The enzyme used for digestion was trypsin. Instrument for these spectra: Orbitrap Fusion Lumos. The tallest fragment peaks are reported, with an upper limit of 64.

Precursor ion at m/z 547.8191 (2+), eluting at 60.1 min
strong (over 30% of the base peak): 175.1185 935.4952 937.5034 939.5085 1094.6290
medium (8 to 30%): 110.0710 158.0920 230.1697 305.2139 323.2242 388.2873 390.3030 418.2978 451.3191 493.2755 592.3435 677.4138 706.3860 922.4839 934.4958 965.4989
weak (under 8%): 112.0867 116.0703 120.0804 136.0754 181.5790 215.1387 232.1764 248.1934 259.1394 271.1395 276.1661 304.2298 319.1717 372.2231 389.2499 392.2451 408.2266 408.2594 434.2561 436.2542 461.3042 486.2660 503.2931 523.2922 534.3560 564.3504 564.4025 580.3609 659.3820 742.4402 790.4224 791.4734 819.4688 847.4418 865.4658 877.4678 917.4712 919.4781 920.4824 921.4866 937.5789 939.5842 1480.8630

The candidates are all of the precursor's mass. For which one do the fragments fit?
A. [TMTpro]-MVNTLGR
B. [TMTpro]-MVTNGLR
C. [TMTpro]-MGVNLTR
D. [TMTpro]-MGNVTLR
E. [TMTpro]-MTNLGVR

C

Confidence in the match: near certain
Assignments: 112.0867 -> imm(R-NH3) | 158.0920 -> y1-NH3 | 175.1185 -> y1 | 259.1394 -> y2-NH3 | 276.1661 -> y2 | 305.2139 -> cleaved tag | 372.2231 -> y3-NH3 | 389.2499 -> y3 | 408.2594 -> a1 | 436.2542 -> b1 | 486.2660 -> y4-NH3 | 493.2755 -> b2 | 503.2931 -> y4 | 564.3504 -> a3 | 592.3435 -> b3 | 659.3820 -> y6 | 706.3860 -> b4 | 791.4734 -> a5 | 819.4688 -> b5 | 1094.6290 -> prec